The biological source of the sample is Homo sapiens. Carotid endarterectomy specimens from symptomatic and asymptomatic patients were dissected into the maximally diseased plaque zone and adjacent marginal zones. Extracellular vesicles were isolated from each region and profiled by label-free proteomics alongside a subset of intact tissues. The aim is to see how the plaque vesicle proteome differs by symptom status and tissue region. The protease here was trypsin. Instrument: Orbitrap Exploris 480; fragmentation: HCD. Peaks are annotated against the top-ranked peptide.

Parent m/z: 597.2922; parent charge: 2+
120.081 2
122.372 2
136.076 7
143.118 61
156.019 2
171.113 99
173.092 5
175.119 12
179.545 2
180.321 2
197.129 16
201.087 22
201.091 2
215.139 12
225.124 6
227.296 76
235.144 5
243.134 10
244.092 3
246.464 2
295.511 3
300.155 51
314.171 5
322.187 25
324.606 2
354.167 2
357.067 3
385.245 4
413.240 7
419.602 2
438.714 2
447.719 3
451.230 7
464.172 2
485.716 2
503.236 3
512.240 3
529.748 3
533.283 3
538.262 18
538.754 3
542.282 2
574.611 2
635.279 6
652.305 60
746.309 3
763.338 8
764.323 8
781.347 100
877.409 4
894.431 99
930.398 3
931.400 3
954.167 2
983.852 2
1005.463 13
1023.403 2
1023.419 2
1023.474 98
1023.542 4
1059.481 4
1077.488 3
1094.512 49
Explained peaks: 175.119 -> y1 +R, 322.187 -> y2 +F, 451.230 -> y3 +E, 538.262 -> y4 +S, 652.305 -> y5 +N, 781.347 -> y6 +E, 894.431 -> y7 +L, 447.719 -> y7++, 1023.474 -> y8 +E, 512.240 -> y8++, 1094.512 -> y9 +A, 171.113 -> b2 +VA, 300.155 -> b3 +E, 413.240 -> b4 +L, 542.282 -> b5 +E, 635.279 -> y5-NH3, 763.338 -> y6-H2O, 764.323 -> y6-NH3, 877.409 -> y7-NH3, 438.714 -> y7-H2O++, 1005.463 -> y8-H2O, 503.236 -> y8-H2O++, 1077.488 -> y9-NH3, 538.754 -> y9-H2O++, 143.118 -> a2, 385.245 -> a4, 173.092 -> internal AE-CO, 201.087 -> internal AE, 215.139 -> internal EL-CO, 225.124 -> internal EL-H2O, 243.134 -> internal EL, 244.092 -> internal EN, 314.171 -> internal AEL, 120.081 -> imm F
Top hit: VAELENSEFR [0.99]
Mods: none | Molecular formula: C51H80N14O19 | Calculated mass: 1192.5724 Da | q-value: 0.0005 | Measured neutral mass: 1192.570 Da